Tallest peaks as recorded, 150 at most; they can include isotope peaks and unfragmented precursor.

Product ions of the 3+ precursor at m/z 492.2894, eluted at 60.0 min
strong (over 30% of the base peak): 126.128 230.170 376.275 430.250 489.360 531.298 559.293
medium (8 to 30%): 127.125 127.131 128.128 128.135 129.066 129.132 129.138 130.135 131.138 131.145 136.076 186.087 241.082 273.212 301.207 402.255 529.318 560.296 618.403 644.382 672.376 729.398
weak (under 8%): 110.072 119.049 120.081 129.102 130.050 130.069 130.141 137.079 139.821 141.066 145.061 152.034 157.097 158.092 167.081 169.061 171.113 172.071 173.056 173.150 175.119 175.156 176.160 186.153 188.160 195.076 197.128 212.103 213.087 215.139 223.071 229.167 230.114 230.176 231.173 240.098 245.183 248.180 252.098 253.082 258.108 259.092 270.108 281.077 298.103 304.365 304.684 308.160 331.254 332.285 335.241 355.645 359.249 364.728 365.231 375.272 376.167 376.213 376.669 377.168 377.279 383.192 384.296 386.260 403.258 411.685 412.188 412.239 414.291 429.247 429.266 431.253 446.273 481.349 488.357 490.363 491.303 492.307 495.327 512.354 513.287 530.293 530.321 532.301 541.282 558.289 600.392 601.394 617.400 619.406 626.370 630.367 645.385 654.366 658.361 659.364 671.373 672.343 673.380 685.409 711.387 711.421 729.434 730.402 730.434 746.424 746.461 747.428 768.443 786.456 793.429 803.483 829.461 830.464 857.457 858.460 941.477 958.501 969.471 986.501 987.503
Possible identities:
#1 (tmt)-AEELGQELK(tmt)	secure, 99%
Modified residues: a TMT 6/10/11-plex tag on the N-terminus and a TMT 6/10/11-plex tag on K9
Elemental formula: C59[13C]8H113N13[15N]2O21
Error: +1.3 ppm
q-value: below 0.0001
Source protein: Nuclear mitotic apparatus protein 1 (NUMA1, Q14980)
Protein positions: 1322-1330
Taxon: Homo sapiens
Residues the ladder does not order: none
Assignments: b3 = 559.293 | tag reporter = 126.128 | y1 = 376.275 | y2 = 489.360 | b2 = 430.250 | whole tag = 230.170 | a3 = 531.298 | b4 = 672.376 | y3 = 618.403 | tag reporter = 131.145 | b5 = 729.398 | tag reporter = 127.131 | tag reporter = 128.135 | tag reporter = 129.138 | tag reporter = 129.132 | b1 = 301.207 | b3 isotope = 560.296 | tag reporter = 130.135 | tag reporter = 128.128 | tag reporter = 131.138 | a4 = 644.382 | internal-GQ = 186.087 | tag reporter = 127.125 | a2 = 402.255 | internal-EE-H2O = 241.082 | a1 = 273.212 | b6 = 857.457 | y3-H2O = 600.392 | tag reporter = 130.141 | y1 isotope = 377.279 | b4 isotope = 673.380 | y2 isotope = 490.363 | b4-H2O = 654.366 | b5 isotope = 730.402 | a3 isotope = 532.301 | y3 isotope = 619.406 | b2 isotope = 431.253 | b3-H2O = 541.282 | internal-QE-H2O = 240.098 | a6 = 829.461 | y4-NH3 = 729.434 | whole tag isotope = 231.173 | b7 = 986.501 | a4 isotope = 645.385 | y5-NH3 = 786.456 | y4-H2O 2+ = 364.728 | b6 isotope = 858.460 | y4 = 746.461 | internal-QE-CO = 230.114 | y3-H2O isotope = 601.394 | y2 2+ = 245.183 | y1-NH3 = 359.249 | b2-H2O = 412.239 | y5 = 803.483 | internal-GQ-CO = 158.092 | a2 isotope = 403.258 | internal-LG = 171.113 | a7 = 958.501 | internal-QE = 258.108 | y4-NH3 isotope = 730.434 | b5-H2O = 711.387 | b7 isotope = 987.503 | a6 isotope = 830.464 | internal-EE = 259.092 | b7-NH3 = 969.471 | y4-H2O 2+ isotope = 365.231

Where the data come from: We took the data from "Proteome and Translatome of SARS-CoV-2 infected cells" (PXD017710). Sampled organism(s): Homo sapiens. Sample details: run type: fraction series; material: cells; fraction: 2. Proteolytic enzyme: trypsin. Acquisition: HCD on Q Exactive HF.